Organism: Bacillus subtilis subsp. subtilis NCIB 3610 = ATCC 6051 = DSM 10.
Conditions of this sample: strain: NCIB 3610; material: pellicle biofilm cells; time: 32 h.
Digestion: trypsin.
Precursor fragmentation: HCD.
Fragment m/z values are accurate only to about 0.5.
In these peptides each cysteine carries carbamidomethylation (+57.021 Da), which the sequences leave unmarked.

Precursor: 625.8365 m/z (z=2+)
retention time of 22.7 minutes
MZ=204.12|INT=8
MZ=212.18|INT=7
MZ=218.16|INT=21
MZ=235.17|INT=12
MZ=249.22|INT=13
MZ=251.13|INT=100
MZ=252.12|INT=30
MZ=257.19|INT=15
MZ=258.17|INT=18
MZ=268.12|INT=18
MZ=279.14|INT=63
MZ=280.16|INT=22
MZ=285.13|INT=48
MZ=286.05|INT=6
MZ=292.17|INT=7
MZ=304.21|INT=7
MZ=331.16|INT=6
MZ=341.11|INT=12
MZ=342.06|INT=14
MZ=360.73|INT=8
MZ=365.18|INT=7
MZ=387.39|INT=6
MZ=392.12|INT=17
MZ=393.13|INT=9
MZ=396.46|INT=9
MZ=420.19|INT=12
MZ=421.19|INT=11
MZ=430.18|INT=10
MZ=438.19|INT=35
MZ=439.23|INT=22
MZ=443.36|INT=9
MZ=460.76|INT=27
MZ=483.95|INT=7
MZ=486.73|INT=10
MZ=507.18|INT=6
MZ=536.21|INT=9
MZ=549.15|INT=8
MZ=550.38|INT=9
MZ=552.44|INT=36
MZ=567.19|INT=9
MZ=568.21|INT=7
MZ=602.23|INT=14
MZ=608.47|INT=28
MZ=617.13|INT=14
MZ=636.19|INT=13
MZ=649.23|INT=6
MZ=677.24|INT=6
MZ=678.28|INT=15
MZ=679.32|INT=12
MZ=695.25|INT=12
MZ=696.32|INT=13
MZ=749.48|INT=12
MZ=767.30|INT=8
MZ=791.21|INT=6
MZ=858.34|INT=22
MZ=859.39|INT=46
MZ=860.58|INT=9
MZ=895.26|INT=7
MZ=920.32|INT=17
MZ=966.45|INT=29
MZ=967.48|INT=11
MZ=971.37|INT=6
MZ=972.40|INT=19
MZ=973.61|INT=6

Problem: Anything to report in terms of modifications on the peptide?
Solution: Modifications to report: none.

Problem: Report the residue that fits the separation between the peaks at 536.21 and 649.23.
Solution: The gap comes to 113.02. The residue that fits is leucine or isoleucine (L/I), residue mass 113.08.

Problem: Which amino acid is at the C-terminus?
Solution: It is lysine (K).

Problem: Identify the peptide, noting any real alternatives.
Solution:
* FHGGHIAAEIAK - 99%

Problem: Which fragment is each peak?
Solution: 218.16 is y2, 285.13 is b2, 331.16 is y3, 342.06 is b3, 360.73 is b7++, 460.76 is b9++, 483.95 is y10++, 536.21 is b5, 552.44 is y11++, 602.23 is y6, 649.23 is b6, 791.21 is b8, 920.32 is b9, 966.45 is y10, 967.48 is y10 13C

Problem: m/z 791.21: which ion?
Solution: The peak at m/z 791.21 is b8: the first 8 residues (FHGGHIAA), charge 1+.

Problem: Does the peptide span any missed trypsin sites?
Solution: Zero.